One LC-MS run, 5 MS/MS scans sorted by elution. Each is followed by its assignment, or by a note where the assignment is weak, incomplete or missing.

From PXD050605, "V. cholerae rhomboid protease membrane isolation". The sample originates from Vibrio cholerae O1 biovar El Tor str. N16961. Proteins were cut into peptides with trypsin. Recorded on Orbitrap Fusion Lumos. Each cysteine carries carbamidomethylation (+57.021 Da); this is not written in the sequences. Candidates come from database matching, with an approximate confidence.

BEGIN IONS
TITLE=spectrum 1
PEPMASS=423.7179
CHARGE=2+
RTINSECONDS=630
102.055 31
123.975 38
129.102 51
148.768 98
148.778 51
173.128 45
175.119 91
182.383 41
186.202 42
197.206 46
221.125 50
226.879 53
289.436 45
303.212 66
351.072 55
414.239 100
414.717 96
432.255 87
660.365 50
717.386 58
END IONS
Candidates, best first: {"EGDLEKR": 0.85, "other": 0.15}
Modifications: none | Chemical formula: C34H59N11O14 | Share of listed intensity explained: 40% | Backbone bonds with an ion: 5 of 6 | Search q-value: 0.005 | Protein match: Glyceraldehyde 3-phosphate dehydrogenase (VC_A0843, Q9KLA3) | Order not shown by the fragments: D3-L4
Peak identities: y(1) at 175.12; y(2) at 303.21; y(3) at 432.26; y(5) at 660.37; y(6) at 717.39; a(1) at 102.06; precursor-H2O²⁺ at 414.72

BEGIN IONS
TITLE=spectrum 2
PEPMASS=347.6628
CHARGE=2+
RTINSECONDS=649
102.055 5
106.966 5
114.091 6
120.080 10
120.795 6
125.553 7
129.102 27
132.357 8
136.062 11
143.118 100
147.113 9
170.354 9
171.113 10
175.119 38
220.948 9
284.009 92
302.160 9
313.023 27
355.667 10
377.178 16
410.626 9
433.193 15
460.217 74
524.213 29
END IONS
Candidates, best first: unknown

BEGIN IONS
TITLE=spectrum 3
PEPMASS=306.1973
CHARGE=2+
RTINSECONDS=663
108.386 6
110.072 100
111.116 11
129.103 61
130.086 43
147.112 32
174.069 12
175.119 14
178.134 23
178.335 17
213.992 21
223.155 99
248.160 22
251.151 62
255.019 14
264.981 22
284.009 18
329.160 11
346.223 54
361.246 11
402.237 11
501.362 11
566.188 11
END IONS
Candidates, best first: no peptide assigned

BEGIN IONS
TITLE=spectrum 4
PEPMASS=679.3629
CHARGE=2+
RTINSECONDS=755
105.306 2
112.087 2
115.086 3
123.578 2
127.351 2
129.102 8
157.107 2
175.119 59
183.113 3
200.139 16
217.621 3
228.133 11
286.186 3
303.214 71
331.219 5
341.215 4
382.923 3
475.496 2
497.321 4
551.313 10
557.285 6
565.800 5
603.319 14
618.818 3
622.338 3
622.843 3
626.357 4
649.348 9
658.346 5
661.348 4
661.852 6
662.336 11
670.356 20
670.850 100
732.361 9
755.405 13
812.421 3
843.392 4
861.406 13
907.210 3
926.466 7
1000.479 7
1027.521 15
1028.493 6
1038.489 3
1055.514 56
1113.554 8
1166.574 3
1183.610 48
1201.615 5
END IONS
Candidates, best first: no confident match

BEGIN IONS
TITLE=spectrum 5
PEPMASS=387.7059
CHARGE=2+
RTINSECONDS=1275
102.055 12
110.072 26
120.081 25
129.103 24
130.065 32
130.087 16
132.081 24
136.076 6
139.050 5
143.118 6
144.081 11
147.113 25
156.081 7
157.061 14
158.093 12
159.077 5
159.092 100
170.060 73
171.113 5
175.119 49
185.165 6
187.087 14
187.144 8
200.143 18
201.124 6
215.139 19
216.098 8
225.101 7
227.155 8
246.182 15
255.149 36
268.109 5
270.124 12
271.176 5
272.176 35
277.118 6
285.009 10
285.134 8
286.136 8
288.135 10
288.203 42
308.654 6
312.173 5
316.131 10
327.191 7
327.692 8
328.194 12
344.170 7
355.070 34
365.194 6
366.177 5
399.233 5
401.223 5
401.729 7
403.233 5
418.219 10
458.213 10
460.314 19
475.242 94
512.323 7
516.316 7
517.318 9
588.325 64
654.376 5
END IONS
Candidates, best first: no peptide assigned